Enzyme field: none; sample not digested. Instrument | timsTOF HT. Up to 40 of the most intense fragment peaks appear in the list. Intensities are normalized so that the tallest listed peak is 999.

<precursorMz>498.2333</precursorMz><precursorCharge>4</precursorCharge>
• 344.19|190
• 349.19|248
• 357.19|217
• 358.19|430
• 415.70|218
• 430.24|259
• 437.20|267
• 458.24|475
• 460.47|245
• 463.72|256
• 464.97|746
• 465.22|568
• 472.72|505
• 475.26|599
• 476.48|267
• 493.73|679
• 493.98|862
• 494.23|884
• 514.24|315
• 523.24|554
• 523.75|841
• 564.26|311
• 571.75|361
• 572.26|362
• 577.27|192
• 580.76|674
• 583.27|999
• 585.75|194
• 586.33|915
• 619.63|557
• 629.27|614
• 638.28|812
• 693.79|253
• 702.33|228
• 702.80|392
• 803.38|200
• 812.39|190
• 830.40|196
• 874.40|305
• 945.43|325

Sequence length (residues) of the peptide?
18 residues long.

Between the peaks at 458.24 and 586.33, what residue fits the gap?
The difference is 128.09, which corresponds to lysine (K), residue mass 128.09.

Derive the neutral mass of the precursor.
1988.904 Da, found by subtracting 1.00728 from the m/z and multiplying the difference by 4.

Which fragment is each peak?
y8 2+ = 437.20, y9 2+ = 472.72, y10 2+ = 523.24, y11 2+ = 580.76, y12 2+ = 638.28, y13 2+ = 702.80, b3 = 357.19, b4 = 458.24, b5 = 586.33, b6 2+ = 358.19, b7 = 830.40, b7 2+ = 415.70, b8 = 945.43, b9 2+ = 523.75, b15 3+ = 564.26, b16 2+ = 874.40, b16 3+ = 583.27, y9-H2O 2+ = 463.72, y10-H2O 2+ = 514.24, y11-H2O 2+ = 571.75, y12-H2O 2+ = 629.27, y13-H2O 2+ = 693.79, b6-H2O 2+ = 349.19, b7-H2O = 812.39, a4 = 430.24, precursor-H2O 4+ = 493.73, precursor-NH3 4+ = 493.98, precursor-NH3 4+ isotope = 494.23, y11-H2O 2+ isotope = 572.26

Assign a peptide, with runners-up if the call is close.
ARETKEDDTAGTRMQGHS
Estimated confidence: high

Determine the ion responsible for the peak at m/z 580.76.
m/z: 580.76 | Ion: y11 2+ | Description: the last 11 residues (DTAGTRMQGHS), charge 2+

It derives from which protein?
Dihydropyrimidinase (Dpys, Q9EQF5), residues 502 to 519.

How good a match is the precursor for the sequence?
Theory gives m/z 498.2315; the error is then +3.6 ppm.

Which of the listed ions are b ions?
b3, b4, b5, b6, b7, b8, b9, b15 and b16.